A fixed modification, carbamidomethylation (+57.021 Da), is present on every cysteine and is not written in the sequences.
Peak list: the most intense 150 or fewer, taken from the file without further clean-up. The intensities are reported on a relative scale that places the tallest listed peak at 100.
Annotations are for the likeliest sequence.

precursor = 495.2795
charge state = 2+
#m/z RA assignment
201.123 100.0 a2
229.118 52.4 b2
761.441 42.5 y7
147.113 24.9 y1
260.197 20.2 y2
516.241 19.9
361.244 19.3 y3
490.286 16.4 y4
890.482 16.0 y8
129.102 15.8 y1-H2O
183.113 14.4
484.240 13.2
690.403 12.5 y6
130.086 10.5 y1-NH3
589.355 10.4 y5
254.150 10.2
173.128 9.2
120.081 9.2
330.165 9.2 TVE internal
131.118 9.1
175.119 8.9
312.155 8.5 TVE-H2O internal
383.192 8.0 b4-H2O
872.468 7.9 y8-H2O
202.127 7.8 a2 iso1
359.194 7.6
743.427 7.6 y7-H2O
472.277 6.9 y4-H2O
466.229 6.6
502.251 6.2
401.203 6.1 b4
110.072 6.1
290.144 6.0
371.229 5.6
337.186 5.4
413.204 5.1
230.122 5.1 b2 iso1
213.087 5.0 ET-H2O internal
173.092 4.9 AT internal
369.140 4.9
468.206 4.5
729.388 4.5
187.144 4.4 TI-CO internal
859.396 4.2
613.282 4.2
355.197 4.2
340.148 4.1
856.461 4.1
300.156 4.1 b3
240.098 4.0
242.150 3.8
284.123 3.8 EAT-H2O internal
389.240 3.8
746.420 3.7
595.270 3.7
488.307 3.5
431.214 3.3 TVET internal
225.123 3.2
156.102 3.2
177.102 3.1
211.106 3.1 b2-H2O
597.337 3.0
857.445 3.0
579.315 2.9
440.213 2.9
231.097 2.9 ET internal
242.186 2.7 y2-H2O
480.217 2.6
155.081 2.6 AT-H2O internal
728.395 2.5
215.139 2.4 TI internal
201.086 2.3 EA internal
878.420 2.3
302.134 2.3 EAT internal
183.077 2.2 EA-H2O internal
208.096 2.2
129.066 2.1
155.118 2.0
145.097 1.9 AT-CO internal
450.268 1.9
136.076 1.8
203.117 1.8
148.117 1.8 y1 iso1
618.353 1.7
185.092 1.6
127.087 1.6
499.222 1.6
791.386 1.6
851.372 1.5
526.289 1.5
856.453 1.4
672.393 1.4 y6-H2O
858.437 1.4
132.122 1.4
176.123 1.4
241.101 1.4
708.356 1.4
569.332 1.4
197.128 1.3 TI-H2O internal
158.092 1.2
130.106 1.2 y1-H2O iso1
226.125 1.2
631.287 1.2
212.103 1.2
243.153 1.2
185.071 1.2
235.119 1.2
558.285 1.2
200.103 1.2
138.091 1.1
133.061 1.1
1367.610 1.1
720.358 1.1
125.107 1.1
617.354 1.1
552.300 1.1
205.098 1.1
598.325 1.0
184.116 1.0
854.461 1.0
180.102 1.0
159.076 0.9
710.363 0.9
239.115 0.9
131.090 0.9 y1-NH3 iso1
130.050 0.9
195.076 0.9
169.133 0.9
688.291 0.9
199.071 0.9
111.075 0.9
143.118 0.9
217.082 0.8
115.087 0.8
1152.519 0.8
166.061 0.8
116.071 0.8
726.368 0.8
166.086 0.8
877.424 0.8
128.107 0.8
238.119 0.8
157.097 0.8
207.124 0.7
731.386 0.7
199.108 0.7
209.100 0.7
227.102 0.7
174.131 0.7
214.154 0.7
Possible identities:
* VEATVETIK | 99%
PTMs: none
Calculated monoisotopic mass: 988.5441 Da
Precursor mass error: +0.4 ppm
Share of listed intensity explained: 60%
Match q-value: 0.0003
From protein: Mitochondrial proton/calcium exchanger protein (LOC118276261, A0A2H1VBJ8)
Species: Spodoptera frugiperda

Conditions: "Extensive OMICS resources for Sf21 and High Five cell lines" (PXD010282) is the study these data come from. Species in the dataset: Spodoptera frugiperda and Trichoplusia ni. Proteolysis was carried out with trypsin. Processing: isotope clusters collapsed and converted to charge 1; other peaks left as measured.